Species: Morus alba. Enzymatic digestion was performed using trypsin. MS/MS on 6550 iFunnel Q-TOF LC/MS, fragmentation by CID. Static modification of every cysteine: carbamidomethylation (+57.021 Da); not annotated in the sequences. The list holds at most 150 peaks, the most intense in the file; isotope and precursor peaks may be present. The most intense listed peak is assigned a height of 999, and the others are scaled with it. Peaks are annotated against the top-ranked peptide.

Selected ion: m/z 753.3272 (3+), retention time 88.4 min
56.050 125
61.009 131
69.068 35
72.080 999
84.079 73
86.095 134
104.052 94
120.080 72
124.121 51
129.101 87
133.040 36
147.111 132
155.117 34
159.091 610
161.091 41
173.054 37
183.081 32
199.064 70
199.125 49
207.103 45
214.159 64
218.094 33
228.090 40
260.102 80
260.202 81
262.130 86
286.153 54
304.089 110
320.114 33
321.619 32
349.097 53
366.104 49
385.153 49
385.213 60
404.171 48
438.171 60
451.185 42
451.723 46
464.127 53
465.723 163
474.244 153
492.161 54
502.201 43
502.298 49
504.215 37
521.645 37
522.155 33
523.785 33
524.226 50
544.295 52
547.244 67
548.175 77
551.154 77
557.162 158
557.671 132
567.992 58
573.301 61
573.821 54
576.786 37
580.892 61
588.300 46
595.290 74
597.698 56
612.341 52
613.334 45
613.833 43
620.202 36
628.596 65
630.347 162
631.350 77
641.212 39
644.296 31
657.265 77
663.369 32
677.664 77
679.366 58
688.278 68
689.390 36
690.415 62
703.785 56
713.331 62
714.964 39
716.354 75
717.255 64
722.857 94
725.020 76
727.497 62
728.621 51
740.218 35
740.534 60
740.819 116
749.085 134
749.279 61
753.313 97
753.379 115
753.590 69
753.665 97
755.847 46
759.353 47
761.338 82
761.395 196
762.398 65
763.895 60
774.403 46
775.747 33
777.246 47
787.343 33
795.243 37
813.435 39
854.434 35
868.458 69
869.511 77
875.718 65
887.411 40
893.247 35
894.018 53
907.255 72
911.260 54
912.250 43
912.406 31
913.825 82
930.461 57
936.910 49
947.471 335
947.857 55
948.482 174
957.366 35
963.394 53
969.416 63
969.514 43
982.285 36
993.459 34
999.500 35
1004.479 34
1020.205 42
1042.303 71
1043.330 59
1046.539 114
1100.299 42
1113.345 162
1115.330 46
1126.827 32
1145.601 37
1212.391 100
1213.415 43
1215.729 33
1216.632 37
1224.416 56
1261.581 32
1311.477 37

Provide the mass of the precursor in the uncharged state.
M = (m/z − 1.00728) × 3 = 2256.960 Da.

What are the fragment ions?
72.080 imm V
159.091 imm W
947.471 y7
761.395 y6
948.482 y7 iso1
465.723 y7-NH3^2
630.347 y5
1113.345 b10
474.244 y7^2
86.095 imm L/I
147.111 y1
1046.539 y8
304.089 b3
1212.391 b11
753.313 p^3
104.052 imm M
129.101 y1-H2O
260.202 y2
631.350 y5 iso1
551.154 b5
1042.303 b9
762.398 y6 iso1
969.416 y16-NH3^2
573.301 y9^2
930.461 y7-NH3
911.260 b8
286.153 int(VW)
464.127 b4
349.097 int(GMC)
502.298 y4
613.334 y5-NH3
1216.632 y10
173.054 b2
1145.601 y9
1311.477 b12
893.247 b8-H2O

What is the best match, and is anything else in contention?
DGMCSACEMAVVWMQNQIK
Reliability: 99%